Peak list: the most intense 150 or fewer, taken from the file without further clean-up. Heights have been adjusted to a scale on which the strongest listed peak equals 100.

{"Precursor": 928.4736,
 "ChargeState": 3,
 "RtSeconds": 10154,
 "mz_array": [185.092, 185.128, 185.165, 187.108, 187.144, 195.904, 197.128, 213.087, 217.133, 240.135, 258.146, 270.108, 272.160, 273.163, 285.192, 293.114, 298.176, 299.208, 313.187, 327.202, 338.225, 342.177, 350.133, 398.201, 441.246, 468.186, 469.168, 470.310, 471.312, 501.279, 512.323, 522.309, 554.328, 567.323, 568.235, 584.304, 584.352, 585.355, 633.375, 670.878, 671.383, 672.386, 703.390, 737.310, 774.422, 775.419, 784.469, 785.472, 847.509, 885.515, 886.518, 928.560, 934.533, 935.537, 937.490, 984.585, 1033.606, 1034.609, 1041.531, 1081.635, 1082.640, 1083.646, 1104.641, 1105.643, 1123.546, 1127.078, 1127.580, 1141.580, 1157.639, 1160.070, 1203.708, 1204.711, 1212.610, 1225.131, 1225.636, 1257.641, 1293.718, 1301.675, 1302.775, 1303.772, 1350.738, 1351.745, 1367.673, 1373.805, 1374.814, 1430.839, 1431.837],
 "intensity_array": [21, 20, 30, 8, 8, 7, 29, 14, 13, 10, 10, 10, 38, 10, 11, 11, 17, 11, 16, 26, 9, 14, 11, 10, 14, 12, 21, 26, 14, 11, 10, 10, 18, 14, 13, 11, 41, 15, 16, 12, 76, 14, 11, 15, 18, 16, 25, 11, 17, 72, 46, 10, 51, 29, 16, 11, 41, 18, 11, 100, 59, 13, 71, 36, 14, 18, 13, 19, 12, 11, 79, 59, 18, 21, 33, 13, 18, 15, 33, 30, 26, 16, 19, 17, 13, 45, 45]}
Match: QQNDVWSIGLYEGPDPVTLSPAAGIR
Posterior probability: 90%
Modified residues: none
Chemical formula: C124H191N33O40
Calculated mass: 2782.3926 Da
Backbone bonds with an ion: 8 of 25
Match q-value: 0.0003
From protein: Glucosamine inositolphosphorylceramide transferase 1 N-terminal domain-containing protein (CT0220, Q8KFV1)
Protein positions: 34-59
Taxon: Chlorobaculum tepidum
Observed mass: 2782.399 Da
Fragment matches: 584.352 (y6), 671.383 (y7), 784.469 (y8), 885.515 (y9), 984.585 (y10), 1081.635 (y11), 1293.718 (y13), 1350.738 (y14), 567.323 (y6-NH3), 468.186 (b4-H2O), 469.168 (b4-NH3), 568.235 (b5-NH3), 1123.546 (b10-H2O), 240.135 (int(PAA)), 258.146 (int(SIG)), 270.108 (int(GPD)), 298.176 (int(PVT)), 313.187 (int(AAGI)), 350.133 (int(YEG)), 585.355 (y6 M+1), 672.386 (y7 M+1), 785.472 (y8 M+1), 886.518 (y9 M+1), 1082.640 (y11 M+1), 1083.646 (y11 M+2), 1351.745 (y14 M+1)
Likely also present: IVGGVGAVVAVSTLYPVVR, charge 2, m/z 928.55; its peaks: 327.202 (b4), 470.310 (y4), 554.328 (b7), 633.375 (y5), 847.509 (y7), 934.533 (y8), 1033.606 (y9), 1104.641 (y10), 1203.708 (y11), 1302.775 (y12), 1430.839 (y14)

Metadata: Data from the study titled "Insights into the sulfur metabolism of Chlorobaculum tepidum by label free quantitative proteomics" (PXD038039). Origin (species): Chlorobaculum tepidum TLS. Recorded for this sample: material: whole cell lysate; time: 40 hours post incubation. Peptides were generated by digestion with trypsin. Precursors were fragmented using HCD.